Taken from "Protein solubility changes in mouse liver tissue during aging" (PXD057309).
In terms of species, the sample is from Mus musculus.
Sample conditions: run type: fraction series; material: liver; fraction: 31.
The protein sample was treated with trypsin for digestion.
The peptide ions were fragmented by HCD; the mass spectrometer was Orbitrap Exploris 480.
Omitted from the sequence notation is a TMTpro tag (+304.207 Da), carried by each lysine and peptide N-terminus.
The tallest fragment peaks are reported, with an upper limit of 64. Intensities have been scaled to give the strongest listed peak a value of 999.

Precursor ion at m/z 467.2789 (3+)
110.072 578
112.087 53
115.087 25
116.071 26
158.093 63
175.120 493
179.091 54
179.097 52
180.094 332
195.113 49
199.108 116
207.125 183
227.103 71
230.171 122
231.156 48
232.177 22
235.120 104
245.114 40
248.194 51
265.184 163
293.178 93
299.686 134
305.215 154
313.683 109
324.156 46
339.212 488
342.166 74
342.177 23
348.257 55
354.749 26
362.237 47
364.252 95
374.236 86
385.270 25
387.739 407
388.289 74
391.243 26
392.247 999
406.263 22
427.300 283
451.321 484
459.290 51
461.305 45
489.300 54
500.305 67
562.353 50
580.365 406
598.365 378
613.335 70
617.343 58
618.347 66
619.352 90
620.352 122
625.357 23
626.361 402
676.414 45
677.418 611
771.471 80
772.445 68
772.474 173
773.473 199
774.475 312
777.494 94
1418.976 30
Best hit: SPHPPEK - 99%
Mods: only the fixed ones
Mass error: +2.3 ppm
Intensity explained: 62%
Bonds covered: 6 of 6
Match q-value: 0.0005
Source protein: Apolipoprotein M (Apom, Q9Z1R3)
Residues: 152-158
Precursor neutral mass: 1398.815 Da
Fragment assignments: 451.321: y1; 580.365: y2; 677.418: y3; 339.212: y3^2+; 774.475: y4; 387.739: y4^2+; 392.247: b1; 489.300: b2; 626.361: b3; 313.683: b3^2+; 562.353: y2-18; 364.252: a1; 461.305: a2; 598.365: a3; 195.113: int(PP); 199.108: int(PE-28); 207.125: int(PH-28); 227.103: int(PE); 235.120: int(PH); 324.156: int(PPE); 110.072: immonium H; 305.215: intact tag